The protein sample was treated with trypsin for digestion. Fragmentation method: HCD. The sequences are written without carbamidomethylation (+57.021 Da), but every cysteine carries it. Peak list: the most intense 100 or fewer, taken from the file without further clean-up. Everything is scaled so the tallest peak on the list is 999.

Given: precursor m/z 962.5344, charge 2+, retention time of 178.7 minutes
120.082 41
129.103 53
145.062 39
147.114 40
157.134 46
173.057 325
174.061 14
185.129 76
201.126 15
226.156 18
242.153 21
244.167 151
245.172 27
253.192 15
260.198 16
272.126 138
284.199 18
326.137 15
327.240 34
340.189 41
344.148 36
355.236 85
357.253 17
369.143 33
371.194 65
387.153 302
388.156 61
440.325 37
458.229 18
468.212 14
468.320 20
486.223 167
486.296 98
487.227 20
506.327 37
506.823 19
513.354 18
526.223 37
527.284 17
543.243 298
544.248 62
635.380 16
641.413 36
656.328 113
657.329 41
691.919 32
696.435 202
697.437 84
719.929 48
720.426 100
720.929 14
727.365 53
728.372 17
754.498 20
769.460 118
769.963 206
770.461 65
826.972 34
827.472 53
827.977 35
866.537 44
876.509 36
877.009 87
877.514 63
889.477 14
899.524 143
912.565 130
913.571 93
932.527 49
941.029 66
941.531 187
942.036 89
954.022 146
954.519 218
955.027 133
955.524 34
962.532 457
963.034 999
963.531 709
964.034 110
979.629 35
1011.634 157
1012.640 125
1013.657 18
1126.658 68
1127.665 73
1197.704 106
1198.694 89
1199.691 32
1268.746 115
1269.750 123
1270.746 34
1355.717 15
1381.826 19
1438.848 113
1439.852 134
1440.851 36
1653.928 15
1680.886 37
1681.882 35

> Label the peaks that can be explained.
147.114	y1 +K
244.167	y2 +P
357.253	y3 +L
513.354	y4 +R
641.413	y5 +Q
754.498	y6 +L
912.565	y8 +GT
1011.634	y9 +V
506.327	y9 2+
1126.658	y10 +D
1197.704	y11 +A
1268.746	y12 +A
1381.826	y13 +L
1438.848	y14 +G
719.929	y14 2+
769.460	y15 2+ +V
826.972	y16 2+ +D
876.509	y17 2+ +V
173.057	b1 +(+43.01)-E
272.126	b2 +V
387.153	b3 +D
486.223	b4 +V
543.243	b5 +G
656.328	b6 +L
727.365	b7 +A
1680.886	b16
889.477	b17 2+ +P
129.103	y1-H2O
226.156	y2-H2O
369.143	b3-H2O
468.212	b4-H2O
145.062	a1
458.229	a4
954.022	prec-NH3 2+
962.532	prec 2+
157.134	int. LA-CO
185.129	int. LA
242.153	int. LQ
371.194	int. VDVG
174.061	b1 M+1
245.172	y2 M+1
388.156	b3 M+1
487.227	b4 M+1
544.248	b5 M+1
657.329	b6 M+1
728.372	b7 M+1
769.963	y15 2+ M+1
770.461	y15 2+ M+2
827.472	y16 2+ M+1
827.977	y16 2+ M+2
913.571	y8 M+1
954.519	prec-NH3 2+ M+1
955.027	prec-NH3 2+ M+2
955.524	prec-NH3 2+ M+3
963.034	prec 2+ M+1
963.531	prec 2+ M+2
964.034	prec 2+ M+3
1012.640	y9 M+1
1127.665	y10 M+1
1269.750	y12 M+1
1270.746	y12 M+2
1439.852	y14 M+1
1440.851	y14 M+2
1681.882	b16 M+1

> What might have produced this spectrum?
(+43.01)-EVDVGLAADVGTLQRLPK
How sure: 0.99

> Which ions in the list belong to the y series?
y1, y2, y3, y4, y5, y6, y8, y9, y10, y11, y12, y13, y14, y15, y16 and y17.

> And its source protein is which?
Delta(3,5)-Delta(2,4)-dienoyl-CoA isomerase, mitochondrial (ECH1, Q13011), residues 197 to 214.

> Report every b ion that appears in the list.
b1, b2, b3, b4, b5, b6, b7, b16 and b17.

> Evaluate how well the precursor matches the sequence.
Using the theoretical m/z of 962.5285, one obtains an error of +6.1 ppm.